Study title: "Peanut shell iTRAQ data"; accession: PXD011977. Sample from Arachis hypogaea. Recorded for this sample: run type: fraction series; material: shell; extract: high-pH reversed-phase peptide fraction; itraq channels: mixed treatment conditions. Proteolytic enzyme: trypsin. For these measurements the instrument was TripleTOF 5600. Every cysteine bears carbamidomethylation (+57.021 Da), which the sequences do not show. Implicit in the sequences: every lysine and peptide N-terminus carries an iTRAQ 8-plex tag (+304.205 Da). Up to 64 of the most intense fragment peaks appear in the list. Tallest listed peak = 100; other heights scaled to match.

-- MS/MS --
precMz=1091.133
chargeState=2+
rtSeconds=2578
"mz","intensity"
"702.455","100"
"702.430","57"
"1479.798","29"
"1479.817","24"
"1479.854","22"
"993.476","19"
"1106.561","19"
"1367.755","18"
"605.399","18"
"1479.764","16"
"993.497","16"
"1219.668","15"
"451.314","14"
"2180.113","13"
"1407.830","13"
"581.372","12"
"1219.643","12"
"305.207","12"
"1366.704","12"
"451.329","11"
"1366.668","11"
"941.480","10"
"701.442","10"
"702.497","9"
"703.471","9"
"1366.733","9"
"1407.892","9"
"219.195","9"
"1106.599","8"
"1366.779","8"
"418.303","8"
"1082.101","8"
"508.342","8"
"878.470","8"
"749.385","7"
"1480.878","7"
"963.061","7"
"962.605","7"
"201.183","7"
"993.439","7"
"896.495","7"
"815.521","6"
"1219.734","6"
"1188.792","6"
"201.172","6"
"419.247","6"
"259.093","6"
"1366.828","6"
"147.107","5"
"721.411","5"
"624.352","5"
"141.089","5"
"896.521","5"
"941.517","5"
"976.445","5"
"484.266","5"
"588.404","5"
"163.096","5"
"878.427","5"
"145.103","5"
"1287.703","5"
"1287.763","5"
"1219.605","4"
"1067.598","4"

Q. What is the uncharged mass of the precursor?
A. Mass (neutral) 2180.251 Da, computed as (m/z − 1.00728) × 2.

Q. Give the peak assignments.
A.
- b1, 419.247
- y1, 451.314
- y2, 508.342
- y3, 605.399
- y4, 702.455
- b4, 749.385
- y5, 815.521
- b5, 878.427
- y6, 962.605
- b6-NH3, 976.445
- b6, 993.476
- precursor-H2O²⁺, 1082.101
- b7, 1106.561
- y8, 1188.792
- b8, 1219.643
- b9, 1366.704
- b10, 1479.764

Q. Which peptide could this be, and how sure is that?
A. NSGWEDLIFIPPGK [0.99]

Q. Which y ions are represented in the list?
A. y1, y2, y3, y4, y5, y6 and y8.